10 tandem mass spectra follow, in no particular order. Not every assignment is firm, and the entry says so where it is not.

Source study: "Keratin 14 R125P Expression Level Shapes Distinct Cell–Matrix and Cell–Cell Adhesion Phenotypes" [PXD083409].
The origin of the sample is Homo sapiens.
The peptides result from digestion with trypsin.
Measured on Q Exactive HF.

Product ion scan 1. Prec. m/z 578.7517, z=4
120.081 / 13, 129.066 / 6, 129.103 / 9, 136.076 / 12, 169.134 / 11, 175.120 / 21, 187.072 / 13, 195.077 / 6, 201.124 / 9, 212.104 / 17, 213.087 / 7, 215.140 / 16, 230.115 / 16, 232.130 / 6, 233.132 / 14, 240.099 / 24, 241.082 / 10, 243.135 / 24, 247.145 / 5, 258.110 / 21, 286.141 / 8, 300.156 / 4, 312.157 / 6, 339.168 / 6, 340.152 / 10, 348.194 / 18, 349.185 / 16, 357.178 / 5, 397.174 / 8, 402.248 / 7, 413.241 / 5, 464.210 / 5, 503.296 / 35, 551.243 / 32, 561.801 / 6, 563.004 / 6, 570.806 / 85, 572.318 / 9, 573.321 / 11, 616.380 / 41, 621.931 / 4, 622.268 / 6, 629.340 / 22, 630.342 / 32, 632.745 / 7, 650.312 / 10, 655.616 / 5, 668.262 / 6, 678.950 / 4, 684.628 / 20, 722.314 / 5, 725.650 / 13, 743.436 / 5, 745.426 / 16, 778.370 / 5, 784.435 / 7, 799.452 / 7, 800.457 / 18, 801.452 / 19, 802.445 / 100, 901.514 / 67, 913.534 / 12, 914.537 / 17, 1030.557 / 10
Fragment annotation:
136.076,immonium Y
175.120,y1
233.132,a2
349.185,y3
464.210,y4
551.243,y5
650.312,y6
778.370,y7
Suggested sequence: M[+15.9949]LSTAYEQSAQAAQQVSDSSR with a calcium ion in place of two protons (+37.947 Da); the site is not settled
ID confidence: low
Lower-ranked matches: -
Measured neutral mass: 2310.978 Da

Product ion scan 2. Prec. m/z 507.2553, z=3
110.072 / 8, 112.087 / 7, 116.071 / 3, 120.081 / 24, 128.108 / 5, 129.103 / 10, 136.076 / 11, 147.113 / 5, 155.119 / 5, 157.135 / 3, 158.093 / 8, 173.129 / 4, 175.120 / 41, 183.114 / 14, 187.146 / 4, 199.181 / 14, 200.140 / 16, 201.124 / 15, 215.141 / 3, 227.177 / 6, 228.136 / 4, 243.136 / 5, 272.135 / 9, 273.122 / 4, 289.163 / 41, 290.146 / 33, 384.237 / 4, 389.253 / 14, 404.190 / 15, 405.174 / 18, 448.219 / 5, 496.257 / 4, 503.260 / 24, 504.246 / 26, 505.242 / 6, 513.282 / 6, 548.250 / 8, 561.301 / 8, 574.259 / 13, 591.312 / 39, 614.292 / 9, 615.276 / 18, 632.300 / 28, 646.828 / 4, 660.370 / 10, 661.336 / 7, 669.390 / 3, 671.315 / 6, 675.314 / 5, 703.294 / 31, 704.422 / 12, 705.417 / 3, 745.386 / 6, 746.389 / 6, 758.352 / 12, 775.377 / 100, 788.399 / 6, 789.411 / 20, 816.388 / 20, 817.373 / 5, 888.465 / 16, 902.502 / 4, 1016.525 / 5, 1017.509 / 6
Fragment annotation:
112.087,immonium R-17
120.081,immonium F
158.093,y1-17
175.120,y1
200.140,a2
228.136,b2
272.135,y2-18
273.122,y2-17
290.146,y2
384.237,b3
405.174,y3
496.257,b4-17
504.246,y4
513.282,b4
548.250,internal REFD
614.292,y5-18
615.276,y5-17
632.300,y5
745.386,y6
758.352,b6-17
775.377,b6
888.465,b7
1016.525,b8
Suggested sequence: NLREFDLQVDN[+0.9840]R
ID confidence: high
Lower-ranked matches: NLREFDLQ[+0.9840]VDNR (very low)
Positional isomers that this scan does not fully resolve.
Bond coverage: 9 of 11
Measured neutral mass: 1518.744 Da

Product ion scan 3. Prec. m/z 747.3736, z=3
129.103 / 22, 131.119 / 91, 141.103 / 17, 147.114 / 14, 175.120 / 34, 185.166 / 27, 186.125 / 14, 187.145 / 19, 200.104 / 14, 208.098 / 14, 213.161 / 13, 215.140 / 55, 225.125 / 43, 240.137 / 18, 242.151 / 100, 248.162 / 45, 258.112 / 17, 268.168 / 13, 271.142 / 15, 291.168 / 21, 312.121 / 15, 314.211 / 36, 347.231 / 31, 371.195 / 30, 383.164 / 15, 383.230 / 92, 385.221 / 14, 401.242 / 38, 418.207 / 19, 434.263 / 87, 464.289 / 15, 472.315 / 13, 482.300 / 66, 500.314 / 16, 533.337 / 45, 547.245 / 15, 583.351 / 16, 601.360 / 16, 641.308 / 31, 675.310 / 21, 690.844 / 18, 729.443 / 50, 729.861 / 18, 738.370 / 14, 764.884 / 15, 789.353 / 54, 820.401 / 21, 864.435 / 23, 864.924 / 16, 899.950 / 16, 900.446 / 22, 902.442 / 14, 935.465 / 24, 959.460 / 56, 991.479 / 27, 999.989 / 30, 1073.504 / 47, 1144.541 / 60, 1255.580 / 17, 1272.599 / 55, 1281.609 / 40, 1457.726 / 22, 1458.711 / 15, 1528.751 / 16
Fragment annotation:
175.120,y1
225.125,b2-17
242.151,b2
271.142,internal AAQ
371.195,b3
385.221,internal QAK[+57.0215]
418.207,y3
547.245,y4
675.310,y5
764.884,y13(2+)
789.353,y6
820.401,y14-17(2+)
864.435,y15(2+)
899.950,y16(2+)
900.446,y16(2+) 13C
902.442,y7
935.465,y17(2+)
959.460,y8
991.479,y18-17(2+)
999.989,y18(2+)
1073.504,y9
1144.541,y10
1255.580,y11-17
1272.599,y11
1457.726,y12
1528.751,y13
Suggested sequence: LQEAAAQAK[+57.0215]QANGLNQENER
ID confidence: high
Lower-ranked matches: -
Bond coverage: 16 of 19
Measured neutral mass: 2239.099 Da

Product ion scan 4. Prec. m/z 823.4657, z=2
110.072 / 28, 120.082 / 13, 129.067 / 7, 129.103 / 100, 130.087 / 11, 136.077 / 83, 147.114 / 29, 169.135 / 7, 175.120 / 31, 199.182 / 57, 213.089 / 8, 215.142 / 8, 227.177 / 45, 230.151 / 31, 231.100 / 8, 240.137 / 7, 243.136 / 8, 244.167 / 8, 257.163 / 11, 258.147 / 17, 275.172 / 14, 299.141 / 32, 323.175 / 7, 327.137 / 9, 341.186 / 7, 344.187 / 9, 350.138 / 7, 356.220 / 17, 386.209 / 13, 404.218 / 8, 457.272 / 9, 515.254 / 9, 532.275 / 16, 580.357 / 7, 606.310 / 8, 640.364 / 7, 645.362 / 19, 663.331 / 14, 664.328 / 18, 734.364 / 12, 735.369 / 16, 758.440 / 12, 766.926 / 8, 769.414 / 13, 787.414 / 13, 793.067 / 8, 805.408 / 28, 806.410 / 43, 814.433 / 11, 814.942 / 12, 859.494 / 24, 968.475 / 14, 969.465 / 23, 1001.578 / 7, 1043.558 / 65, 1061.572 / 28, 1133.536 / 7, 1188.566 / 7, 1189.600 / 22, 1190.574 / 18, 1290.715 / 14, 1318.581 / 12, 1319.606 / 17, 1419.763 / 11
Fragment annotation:
129.103,y1-18
130.087,y1-17
147.114,y1
199.182,a2
227.177,b2
257.163,y2-18
258.147,y2-17
275.172,y2
344.187,internal LET
356.220,b3
386.209,y3-18
404.218,y3
457.272,b4
515.254,y4-17
532.275,y4
645.362,y5
758.440,y6
766.926,y12(2+)
814.942,prec-17(2+)
859.494,y7
1001.578,b8
1043.558,y8-18
1061.572,y8
1290.715,y10
1419.763,y11
Suggested sequence: LLETKW[+15.9949]TLLQEQK
ID confidence: high
Lower-ranked matches: -
Bond coverage: 12 of 12
Measured neutral mass: 1644.917 Da

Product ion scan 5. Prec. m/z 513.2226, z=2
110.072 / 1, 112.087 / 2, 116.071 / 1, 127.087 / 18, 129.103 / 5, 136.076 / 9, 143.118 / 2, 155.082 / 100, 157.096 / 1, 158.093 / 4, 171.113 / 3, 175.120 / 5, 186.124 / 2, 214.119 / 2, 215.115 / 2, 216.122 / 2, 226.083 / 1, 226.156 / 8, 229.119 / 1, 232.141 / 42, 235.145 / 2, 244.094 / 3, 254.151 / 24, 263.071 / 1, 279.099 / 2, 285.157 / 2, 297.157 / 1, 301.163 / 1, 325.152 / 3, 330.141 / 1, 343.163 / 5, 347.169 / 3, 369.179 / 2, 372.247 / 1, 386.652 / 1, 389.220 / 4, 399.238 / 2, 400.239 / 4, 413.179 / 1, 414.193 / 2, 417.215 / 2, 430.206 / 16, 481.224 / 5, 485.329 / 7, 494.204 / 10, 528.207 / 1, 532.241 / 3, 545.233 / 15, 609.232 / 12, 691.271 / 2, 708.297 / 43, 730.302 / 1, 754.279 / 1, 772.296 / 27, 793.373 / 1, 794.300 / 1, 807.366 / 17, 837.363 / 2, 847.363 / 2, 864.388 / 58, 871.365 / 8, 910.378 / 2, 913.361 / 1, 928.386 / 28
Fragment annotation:
112.087,immonium R-17
127.087,a2
129.103,internal GV-28
136.076,immonium Y
155.082,b2
157.096,internal GV
158.093,y1-17
175.120,y1
215.115,y2-17
226.156,a3
232.141,y2
254.151,b3
263.071,internal DM[+15.9949]
279.099,internal YD
330.141,y3-17
347.169,y3
386.652,y6(2+)
389.220,a4
417.215,b4
430.206,y4-64
481.224,prec-64(2+)
494.204,y4
532.241,b5
545.233,y5-64
609.232,y5
708.297,y6-64
730.302,b7-64
754.279,y6-18
772.296,y6
794.300,b7
807.366,y7-64
864.388,y8-64
871.365,y7
910.378,y8-18
928.386,y8
Suggested sequence: PGVYDM[+15.9949]DGR
ID confidence: very high
Lower-ranked matches: -
Bond coverage: 8 of 8
Measured neutral mass: 1024.431 Da
Cleavage: one end was not made by the enzyme

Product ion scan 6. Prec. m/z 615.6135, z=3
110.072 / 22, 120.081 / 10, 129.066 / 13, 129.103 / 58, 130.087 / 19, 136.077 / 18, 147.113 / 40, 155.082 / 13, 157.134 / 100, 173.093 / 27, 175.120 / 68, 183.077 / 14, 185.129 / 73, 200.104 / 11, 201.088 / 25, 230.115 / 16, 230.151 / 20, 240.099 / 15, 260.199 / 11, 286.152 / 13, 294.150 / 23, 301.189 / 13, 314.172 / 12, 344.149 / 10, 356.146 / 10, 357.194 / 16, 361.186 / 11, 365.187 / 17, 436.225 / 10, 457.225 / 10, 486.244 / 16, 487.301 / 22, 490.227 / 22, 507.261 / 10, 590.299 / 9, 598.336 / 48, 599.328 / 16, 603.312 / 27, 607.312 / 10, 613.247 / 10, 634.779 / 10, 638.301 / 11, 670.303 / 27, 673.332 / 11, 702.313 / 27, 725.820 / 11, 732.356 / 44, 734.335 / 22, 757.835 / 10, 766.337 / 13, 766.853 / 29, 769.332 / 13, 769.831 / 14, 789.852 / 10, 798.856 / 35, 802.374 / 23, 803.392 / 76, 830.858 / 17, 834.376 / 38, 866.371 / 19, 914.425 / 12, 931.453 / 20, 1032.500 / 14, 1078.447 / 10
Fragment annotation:
129.103,y1-18
130.087,y1-17
136.077,immonium Y
147.113,y1
157.134,a2
185.129,b2
230.115,internal ASA
314.172,b3
436.225,y4
490.227,y5-17
507.261,y5
590.299,y6-64
670.303,y12-64(2+)
702.313,y12(2+)
734.335,y13-64(2+)
757.835,y13-17(2+)
766.337,y13(2+)
769.332,y7
798.856,y14-64(2+)
830.858,y14(2+)
834.376,y15-64(2+)
866.371,y15(2+)
Suggested sequence: LAEQAERYDDM[+15.9949]ASAMK
ID confidence: high
Lower-ranked matches: -
Bond coverage: 8 of 15
Measured neutral mass: 1843.819 Da

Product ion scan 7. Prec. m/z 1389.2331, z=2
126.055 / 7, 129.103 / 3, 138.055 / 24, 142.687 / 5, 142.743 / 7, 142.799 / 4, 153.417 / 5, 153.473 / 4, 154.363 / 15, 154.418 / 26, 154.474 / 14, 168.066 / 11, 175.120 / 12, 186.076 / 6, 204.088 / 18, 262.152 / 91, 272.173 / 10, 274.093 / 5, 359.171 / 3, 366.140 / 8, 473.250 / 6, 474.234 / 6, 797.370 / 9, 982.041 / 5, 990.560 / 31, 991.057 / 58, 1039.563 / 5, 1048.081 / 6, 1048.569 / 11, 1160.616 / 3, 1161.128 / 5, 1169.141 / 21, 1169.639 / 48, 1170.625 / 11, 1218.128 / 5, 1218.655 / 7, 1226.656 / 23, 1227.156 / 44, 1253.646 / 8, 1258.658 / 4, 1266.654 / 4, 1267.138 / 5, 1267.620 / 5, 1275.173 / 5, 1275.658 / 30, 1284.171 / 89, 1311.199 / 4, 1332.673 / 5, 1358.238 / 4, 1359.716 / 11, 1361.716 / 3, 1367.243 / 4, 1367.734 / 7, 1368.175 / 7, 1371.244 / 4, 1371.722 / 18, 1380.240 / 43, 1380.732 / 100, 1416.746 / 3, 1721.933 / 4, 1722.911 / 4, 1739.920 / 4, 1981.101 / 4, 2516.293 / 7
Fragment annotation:
175.120,y1
262.152,y2
359.171,y3-18
474.234,y4
797.370,b7
982.041,y17-18(2+)
991.057,y17(2+)
1039.563,y18-18(2+)
1048.569,y18(2+)
1160.616,y20-18(2+)
1161.128,y20-17(2+)
1169.639,y20(2+)
1218.128,y21-18(2+)
1218.655,y10
1227.156,y21(2+)
1258.658,b22(2+)
1275.173,y22-18(2+)
1275.658,y22-17(2+)
1284.171,y22(2+)
1332.673,y23(2+)
1380.240,prec-18(2+)
1380.732,prec-17(2+)
1721.933,y15-18
1722.911,y15-17
1739.920,y15
1981.101,y17
2516.293,b22
Suggested sequence: LPNDLEDLKGYTSLSLFLQRPN[+0.9840]SR
ID confidence: high
Lower-ranked matches: -
Bond coverage: 11 of 23
Measured neutral mass: 2776.452 Da

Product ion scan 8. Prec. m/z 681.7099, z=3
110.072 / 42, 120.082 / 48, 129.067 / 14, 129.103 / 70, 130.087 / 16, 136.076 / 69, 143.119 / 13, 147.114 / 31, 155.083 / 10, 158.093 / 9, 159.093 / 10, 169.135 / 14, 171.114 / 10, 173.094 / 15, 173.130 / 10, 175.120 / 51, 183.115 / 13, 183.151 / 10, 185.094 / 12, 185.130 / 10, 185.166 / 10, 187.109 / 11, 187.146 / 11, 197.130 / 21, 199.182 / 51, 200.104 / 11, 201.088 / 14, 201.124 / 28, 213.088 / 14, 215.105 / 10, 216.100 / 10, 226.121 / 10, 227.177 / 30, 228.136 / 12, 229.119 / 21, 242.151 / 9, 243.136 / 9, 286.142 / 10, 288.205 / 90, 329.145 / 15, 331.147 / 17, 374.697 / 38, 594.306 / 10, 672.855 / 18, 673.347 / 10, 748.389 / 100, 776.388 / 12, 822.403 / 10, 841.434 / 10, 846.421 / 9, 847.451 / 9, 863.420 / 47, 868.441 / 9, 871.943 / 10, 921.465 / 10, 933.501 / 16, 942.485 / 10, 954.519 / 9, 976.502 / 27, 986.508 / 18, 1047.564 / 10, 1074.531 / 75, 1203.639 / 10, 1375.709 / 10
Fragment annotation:
110.072,immonium H
158.093,y1-17
175.120,y1
199.182,a2
216.100,internal TGG
227.177,b2
228.136,internal GGI
329.145,internal EAQ
374.697,y6(2+)
748.389,y6
863.420,y7
954.519,b10
976.502,y8
1203.639,y11
1375.709,y13
Suggested sequence: LLEAQIATGGIIDP[+15.9949]VHSHR
ID confidence: very low
Lower-ranked matches: LLEAQIATGGIIDPVH[+15.9949]SHR (very low); LLEAQIATGGIIDPVHSH[+15.9949]R (very low)
Positional isomers that this scan does not fully resolve.
Measured neutral mass: 2042.108 Da

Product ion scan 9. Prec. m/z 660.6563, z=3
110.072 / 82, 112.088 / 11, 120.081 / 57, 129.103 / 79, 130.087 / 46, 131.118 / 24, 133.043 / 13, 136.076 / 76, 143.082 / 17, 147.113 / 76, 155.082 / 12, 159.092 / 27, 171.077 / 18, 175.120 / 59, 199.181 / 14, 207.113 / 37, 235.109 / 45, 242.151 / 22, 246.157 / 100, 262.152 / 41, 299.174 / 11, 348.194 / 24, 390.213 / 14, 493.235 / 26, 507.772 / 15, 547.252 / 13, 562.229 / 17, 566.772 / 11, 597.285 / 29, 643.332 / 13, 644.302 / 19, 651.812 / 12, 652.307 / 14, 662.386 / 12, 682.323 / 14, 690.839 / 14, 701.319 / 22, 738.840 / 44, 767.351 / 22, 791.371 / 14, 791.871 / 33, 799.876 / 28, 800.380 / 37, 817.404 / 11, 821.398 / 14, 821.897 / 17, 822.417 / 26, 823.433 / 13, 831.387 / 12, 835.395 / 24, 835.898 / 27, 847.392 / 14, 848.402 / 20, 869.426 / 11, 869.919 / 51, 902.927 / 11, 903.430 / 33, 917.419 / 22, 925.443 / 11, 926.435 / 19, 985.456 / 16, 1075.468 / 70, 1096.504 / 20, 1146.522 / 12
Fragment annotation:
112.088,immonium R-17
120.081,immonium F
175.120,y1
207.113,a2
235.109,b2
262.152,y2
348.194,b3
547.252,y5
597.285,y12(2+)
644.302,y6
682.323,y14(2+)
701.319,y7
738.840,y15(2+)
767.351,y16(2+)
926.435,y9
1096.504,y11
Suggested sequence: SFIVGP[+15.9949]P[+15.9949]GPP[+15.9949]GPQGPP[+15.9949]GDSR
ID confidence: moderate
Lower-ranked matches: -
Measured neutral mass: 1978.947 Da

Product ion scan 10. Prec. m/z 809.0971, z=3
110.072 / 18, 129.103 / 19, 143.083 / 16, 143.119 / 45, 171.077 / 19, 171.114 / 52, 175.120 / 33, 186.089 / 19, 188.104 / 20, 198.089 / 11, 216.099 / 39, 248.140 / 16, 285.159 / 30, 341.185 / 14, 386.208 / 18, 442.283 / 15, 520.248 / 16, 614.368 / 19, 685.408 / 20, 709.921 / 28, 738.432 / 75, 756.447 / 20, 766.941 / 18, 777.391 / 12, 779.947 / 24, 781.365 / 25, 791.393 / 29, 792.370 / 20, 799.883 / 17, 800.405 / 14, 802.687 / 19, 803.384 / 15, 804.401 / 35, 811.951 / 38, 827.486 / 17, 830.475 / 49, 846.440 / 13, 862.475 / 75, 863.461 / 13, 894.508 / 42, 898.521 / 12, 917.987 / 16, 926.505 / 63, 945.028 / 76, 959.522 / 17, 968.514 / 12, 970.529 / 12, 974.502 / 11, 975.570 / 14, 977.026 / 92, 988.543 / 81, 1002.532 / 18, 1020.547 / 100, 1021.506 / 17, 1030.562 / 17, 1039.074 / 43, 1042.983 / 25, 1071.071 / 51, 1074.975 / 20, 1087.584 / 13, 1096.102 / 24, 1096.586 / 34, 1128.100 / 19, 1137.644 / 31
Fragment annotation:
143.083,internal AA
143.119,a2
171.114,b2
175.120,y1
186.089,internal AN
188.104,internal NT-28
198.089,internal NT-18
216.099,internal NT
285.159,b3
341.185,internal AATP
386.208,b4
442.283,y4
614.368,y6
685.408,y7
709.921,y15(2+)
738.432,y16(2+)
756.447,y8
779.947,y17-64(2+)
791.393,b16-17(2+)
803.384,b8
811.951,y17(2+)
827.486,y9
830.475,y18-64(2+)
862.475,y18(2+)
894.508,y19-64(2+)
898.521,y10
917.987,y19-17(2+)
926.505,y19(2+)
945.028,y20-64(2+)
968.514,y20-17(2+)
977.026,y20(2+)
988.543,y21-64(2+)
1020.547,y21(2+)
1039.074,y22-64(2+)
1071.071,y22(2+)
1128.100,y23(2+)
1137.644,y13
Suggested sequence: VANTSTQTM[+15.9949]GPR[+28.0313]PAAAAAAATPAVR
ID confidence: high
Lower-ranked matches: -
Bond coverage: 17 of 24
Measured neutral mass: 2424.269 Da